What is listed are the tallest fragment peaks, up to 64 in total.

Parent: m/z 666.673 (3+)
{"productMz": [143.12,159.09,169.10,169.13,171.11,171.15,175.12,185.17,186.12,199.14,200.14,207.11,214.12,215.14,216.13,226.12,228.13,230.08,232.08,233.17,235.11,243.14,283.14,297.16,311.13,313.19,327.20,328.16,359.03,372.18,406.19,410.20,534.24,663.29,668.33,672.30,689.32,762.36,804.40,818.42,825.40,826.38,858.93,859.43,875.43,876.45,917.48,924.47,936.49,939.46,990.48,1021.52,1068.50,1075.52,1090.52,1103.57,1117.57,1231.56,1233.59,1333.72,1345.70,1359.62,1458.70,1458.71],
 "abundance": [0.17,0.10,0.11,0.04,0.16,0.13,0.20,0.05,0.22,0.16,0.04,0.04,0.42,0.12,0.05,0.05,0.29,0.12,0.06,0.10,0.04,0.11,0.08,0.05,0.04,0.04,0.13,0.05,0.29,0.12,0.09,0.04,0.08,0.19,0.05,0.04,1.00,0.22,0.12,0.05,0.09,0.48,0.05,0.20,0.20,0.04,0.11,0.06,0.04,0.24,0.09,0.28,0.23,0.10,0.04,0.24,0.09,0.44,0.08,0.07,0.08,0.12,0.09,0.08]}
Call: GGVINVVQYEIHPWC[+57.0215]AR (0.99)
Chemical formula: C90H136N26O24S; Calculated mass: 1996.9942 Da; Cleavages seen: 11 of 16
Matched peaks: 689.32 y5 | 826.38 y6 | 1231.56 y9 | 214.12 b3 | 228.13 int(IN) | 939.46 y7 | 1068.50 y8 | 186.12 a3 | 175.12 y1 | 199.14 int(VV) | 327.20 b4 | 171.15 int(VV-CO) | 1359.62 y10 | 215.14 int(EI-CO) | 243.14 int(EI) | 159.09 imm. W | 1458.70 y11 | 406.19 y3 | 232.08 int(C[+57.0215]A) | 313.19 int(NVV) | 672.30 y5-NH3 | 200.14 int(IN-CO)

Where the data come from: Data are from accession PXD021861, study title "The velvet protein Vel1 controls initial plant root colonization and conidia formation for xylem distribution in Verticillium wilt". The sample is from Verticillium dahliae JR2. Experimental condition: strain: JR2; material: mycelium; medium: potato dextrose medium; time: 72 h growth; extract: GFP-Trap affinity pull-down. Peptides were produced with trypsin as the protease. Acquisition instrument: Q Exactive HF. Fragment m/z values are singly charged equivalents where a charge could be assigned, and as recorded otherwise.